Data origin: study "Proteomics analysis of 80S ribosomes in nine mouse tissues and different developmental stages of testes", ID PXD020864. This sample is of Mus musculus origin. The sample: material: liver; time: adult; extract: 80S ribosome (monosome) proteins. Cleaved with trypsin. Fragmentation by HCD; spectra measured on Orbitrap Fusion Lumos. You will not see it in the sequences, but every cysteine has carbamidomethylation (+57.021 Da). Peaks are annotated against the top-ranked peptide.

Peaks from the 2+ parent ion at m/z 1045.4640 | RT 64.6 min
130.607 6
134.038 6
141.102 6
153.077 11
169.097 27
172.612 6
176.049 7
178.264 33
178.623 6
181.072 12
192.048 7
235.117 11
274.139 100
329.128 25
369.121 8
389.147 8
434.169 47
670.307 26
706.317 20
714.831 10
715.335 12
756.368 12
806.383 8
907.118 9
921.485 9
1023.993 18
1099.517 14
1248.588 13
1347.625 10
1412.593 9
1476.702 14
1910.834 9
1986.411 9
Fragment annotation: 274.14 y3 +PAS, 434.17 y4 +C, 181.07 b1 +(carb)-H, 756.37 b6, 1099.52 b9 +DDI, 714.83 b13^2+, 670.31 b12-18^2+, 706.32 b13-17^2+, 153.08 a1, 141.10 internal PA-28, 169.10 internal PA, 235.12 internal PH, 329.13 internal CPA, 389.15 internal VEC, 715.34 b13^2+ isotope
Call: (carb)-HPHDIIDDINSGAVECPAS [0.35]
Measured neutral mass: 2088.913 Da